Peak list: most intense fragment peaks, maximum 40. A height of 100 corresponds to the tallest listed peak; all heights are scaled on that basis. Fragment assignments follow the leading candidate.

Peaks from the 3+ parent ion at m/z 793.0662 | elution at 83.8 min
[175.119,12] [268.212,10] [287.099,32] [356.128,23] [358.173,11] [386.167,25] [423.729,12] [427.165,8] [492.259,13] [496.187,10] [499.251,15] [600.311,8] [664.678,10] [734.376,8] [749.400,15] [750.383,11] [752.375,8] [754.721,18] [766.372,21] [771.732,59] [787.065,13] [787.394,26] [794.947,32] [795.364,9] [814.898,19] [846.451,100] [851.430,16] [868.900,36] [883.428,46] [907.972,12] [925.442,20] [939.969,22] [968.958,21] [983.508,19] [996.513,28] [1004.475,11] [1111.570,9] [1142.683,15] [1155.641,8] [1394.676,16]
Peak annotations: y1 +R = 175.119; y8 = 846.451; y8++ = 423.729; y9 +H = 983.508; y9++ = 492.259; y10 +Q = 1111.570; y13++ +M(ox)QI = 750.383; y15++ +HE = 883.428; y16++ +L = 939.969; y17++ +L = 996.513; y20+++ +GNV = 754.721; b3 +DGN = 287.099; b4 +V = 386.167; b5 +L = 499.251; b7 +LH = 749.400; b12 = 1394.676; b13++ +H = 766.372; b14++ +P = 814.898; y15-CH4SO++ = 851.430; y16-CH4SO++ = 907.972; a4 = 358.173; prec-CH4SO+++ = 771.732; prec-H2O+++ = 787.065; prec-NH3+++ = 787.394
Peptide: DGNVLLHEM(ox)QIQHPTASMIAR (prob. 0.99)
Mods: oxidation on M9
Precursor mass error: +3.8 ppm
Backbone bonds with an ion: 12 of 20
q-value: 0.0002
Source protein: Chaperonin containing TCP1 subunit 6 (CCT6, Q9VXQ5)
Location: 59-79
Protein's organism: Drosophila melanogaster
Order not shown by the fragments: G2-N3, M9-I11, T15-A20

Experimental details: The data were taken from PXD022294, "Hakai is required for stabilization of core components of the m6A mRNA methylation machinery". Sampled organism(s): Drosophila melanogaster. Recorded for this sample: strain: S2R+; material: cells; silac mix: Hakai knockdown (heavy) vs lacZ control knockdown (light), forward. Proteins were subjected to digestion with trypsin. The spectra come from Q Exactive Plus, and fragmentation was by HCD.